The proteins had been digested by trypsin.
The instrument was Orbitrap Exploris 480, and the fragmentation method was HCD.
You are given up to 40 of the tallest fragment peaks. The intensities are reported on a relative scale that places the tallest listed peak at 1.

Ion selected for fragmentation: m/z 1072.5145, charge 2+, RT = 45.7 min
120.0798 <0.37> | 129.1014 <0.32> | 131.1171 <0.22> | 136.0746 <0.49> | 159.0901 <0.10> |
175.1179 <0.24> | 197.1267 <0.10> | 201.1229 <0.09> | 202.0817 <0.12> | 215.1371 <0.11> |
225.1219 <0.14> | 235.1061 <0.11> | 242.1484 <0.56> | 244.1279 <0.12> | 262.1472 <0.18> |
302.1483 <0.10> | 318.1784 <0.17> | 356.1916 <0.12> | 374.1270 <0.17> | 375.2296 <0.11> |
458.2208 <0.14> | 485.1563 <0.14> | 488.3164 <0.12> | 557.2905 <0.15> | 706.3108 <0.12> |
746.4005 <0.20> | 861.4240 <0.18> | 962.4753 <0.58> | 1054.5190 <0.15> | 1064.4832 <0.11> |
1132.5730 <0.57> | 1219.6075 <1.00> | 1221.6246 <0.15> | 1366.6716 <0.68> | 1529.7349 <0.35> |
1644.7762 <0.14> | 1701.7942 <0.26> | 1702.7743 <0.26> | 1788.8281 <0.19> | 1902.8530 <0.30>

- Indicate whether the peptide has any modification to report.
  None.

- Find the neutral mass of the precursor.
  Evaluating 2 × (m/z − 1.00728) gives 2143.014 Da.

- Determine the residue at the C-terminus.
  Residue: arginine (R).

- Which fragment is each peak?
  imm(F) (120.0798); imm(Y) (136.0746); y1 (175.1179); int. IT-18 (197.1267); int. LS (201.1229); int. NS (202.0817); int. IT (215.1371); b2-17 (225.1219); int. FS (235.1061); b2 (242.1484); y2 (262.1472); b3 (356.1916); int. NSGD (374.1270); y3 (375.2296); y4 (488.3164); y6 (746.4005); y7 (861.4240); y8 (962.4753); y10 (1132.5730); y11 (1219.6075); y12 (1366.6716); y13 (1529.7349); y14 (1644.7762); y15 (1701.7942); y16 (1788.8281); y17 (1902.8530)

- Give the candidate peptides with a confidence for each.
  IQNSGDYFSGITDEELLSR
Probability: 0.99